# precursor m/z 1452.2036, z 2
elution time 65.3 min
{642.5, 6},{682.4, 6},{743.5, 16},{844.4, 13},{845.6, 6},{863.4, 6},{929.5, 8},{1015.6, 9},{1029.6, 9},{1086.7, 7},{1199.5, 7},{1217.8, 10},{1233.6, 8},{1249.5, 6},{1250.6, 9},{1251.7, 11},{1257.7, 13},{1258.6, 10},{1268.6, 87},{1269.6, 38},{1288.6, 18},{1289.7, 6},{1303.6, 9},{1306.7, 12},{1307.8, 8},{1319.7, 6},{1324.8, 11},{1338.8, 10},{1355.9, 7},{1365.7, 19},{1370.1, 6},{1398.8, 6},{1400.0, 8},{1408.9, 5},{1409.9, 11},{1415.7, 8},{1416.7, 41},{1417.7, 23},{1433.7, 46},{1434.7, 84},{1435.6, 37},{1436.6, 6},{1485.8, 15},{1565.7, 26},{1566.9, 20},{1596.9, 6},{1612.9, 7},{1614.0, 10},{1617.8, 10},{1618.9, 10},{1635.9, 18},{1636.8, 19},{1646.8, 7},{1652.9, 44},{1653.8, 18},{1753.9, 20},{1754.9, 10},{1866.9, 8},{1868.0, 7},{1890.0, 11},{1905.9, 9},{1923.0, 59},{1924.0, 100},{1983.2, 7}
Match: FLQGQFSNDLTSLPSPGGQWSSYSTAK, probability 0.90
Modifications: none | Elemental formula: C130H191N33O43 | Calculated mass: 2902.3774 Da | Intensity explained: 48% | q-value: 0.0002 | Stretches of unproven order: F1-D9, L13-P14, P16-Q19, S21-K27
Identified fragments: y7 = 743.5; y8 = 929.5; b11-H2O = 1233.6; y12-H2O = 1250.6; b11 = 1251.7; y12 = 1268.6; y12+i = 1269.6; b12 = 1338.8; y13 = 1355.9; b13-H2O = 1433.7; b13-NH3 or y14-H2O = 1434.7; y15 = 1565.7; y15+i = 1566.9; b15-H2O = 1617.8; b15-H2O+i = 1618.9; b15 = 1635.9; b15+i = 1636.8; y16 = 1652.9; y16+i = 1653.8; y17 = 1753.9; y17+i = 1754.9; y18 = 1866.9; y18+i = 1868.0

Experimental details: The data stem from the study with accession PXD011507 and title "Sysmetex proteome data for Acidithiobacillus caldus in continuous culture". Sample source (organism): Acidithiobacillus caldus. Experimental condition: strain: DSM 8584; genome: GCF_000175575.2; setting: axenic continuous culture, 38 °C; medium: Mackintosh basal salt medium with 5 mM potassium tetrathionate, pH 2.0. Proteins were proteolysed with trypsin. Run on LTQ Orbitrap Elite, fragmented with CID. Expect fragment mass errors of up to 0.5 m/z.